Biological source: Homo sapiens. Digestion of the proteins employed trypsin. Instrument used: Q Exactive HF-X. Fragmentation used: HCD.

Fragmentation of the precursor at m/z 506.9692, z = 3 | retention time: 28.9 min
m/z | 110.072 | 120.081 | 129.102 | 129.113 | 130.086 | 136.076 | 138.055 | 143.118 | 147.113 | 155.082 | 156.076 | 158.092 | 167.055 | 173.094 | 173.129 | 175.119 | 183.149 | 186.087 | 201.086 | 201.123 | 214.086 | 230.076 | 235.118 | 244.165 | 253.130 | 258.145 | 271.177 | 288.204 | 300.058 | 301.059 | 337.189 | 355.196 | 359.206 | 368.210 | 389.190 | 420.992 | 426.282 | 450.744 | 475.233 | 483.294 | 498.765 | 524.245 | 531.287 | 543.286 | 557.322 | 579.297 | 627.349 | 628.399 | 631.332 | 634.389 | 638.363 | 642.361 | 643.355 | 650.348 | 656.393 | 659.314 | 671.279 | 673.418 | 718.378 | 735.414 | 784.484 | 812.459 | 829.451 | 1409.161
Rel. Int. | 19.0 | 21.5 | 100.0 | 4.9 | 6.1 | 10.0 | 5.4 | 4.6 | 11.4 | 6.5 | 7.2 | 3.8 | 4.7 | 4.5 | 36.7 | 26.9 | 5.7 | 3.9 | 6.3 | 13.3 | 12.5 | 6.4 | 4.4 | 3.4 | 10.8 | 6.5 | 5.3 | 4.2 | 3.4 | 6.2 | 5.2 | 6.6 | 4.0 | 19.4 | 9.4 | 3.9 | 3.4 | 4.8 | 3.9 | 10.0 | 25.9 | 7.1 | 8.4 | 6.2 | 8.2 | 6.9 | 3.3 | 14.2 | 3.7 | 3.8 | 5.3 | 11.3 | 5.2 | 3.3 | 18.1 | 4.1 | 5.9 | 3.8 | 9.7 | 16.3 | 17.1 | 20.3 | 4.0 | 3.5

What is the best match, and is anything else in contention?
RGLVMVKPGSIKPH
Certainty: confident

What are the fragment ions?
y1 156.08 | y2 253.13 | y6 638.36 | y7 735.41 | y7²⁺ 368.21 | b4 426.28 | b5 557.32 | b6 656.39 | b7 784.48 | y2-H2O 235.12 | y7-H2O²⁺ 359.21 | a1 129.11 | a6 628.40 | internal GSI 258.15 | internal PGSI 355.20 | internal PGSIK 483.29 | Imm-H 110.07

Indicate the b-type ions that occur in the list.
b4, b5, b6 and b7.

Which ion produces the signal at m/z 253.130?
Peak at m/z 253.130, assigned y2: the last 2 residues (PH), charge 1+.

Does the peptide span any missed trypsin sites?
No cut occurred after R1, so the count is 1.